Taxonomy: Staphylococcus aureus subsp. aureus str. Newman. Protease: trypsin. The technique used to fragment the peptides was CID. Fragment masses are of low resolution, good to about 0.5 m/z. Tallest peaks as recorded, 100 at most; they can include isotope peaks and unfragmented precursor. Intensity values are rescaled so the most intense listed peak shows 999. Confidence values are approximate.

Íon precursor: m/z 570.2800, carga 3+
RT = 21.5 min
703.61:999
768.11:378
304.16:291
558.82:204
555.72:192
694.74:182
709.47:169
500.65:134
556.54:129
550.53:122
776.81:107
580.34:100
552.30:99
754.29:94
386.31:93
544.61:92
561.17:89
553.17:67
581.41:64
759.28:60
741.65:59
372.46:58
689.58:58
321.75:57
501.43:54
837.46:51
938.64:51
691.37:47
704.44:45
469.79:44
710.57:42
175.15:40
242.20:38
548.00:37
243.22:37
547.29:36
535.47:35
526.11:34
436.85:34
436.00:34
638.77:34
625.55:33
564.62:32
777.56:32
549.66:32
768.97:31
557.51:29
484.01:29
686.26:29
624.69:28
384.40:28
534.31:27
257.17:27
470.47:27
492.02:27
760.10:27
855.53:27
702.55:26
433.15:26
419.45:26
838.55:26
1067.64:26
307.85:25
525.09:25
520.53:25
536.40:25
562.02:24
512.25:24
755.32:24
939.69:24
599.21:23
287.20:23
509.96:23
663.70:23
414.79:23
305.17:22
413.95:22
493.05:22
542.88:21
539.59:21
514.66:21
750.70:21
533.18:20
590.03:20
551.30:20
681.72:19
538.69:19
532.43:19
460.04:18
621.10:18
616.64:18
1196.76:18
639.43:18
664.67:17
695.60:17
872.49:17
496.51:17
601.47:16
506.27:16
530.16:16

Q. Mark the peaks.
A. 703.61 is b11++; 768.11 is b12++; 304.16 is y2; 694.74 is b11-H2O++ or b11-NH3++; 709.47 is y5; 500.65 is b8++; 580.34 is y4; 386.31 is b6++; 837.46 is y6; 938.64 is y7; 691.37 is y5-H2O; 469.79 is y7++; 710.57 is y5 isotope; 175.15 is y1; 384.40 is b3; 534.31 is y8++; 433.15 is y3; 419.45 is y6++; 838.55 is y6 isotope; 1067.64 is y8; 939.69 is y7 isotope; 872.49 is b7

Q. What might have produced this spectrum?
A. ARREEETKEFEER, 99%

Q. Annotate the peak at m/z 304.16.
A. Ion: y2. m/z: 304.16. Corresponds to the last 2 residues (ER), charge 1+.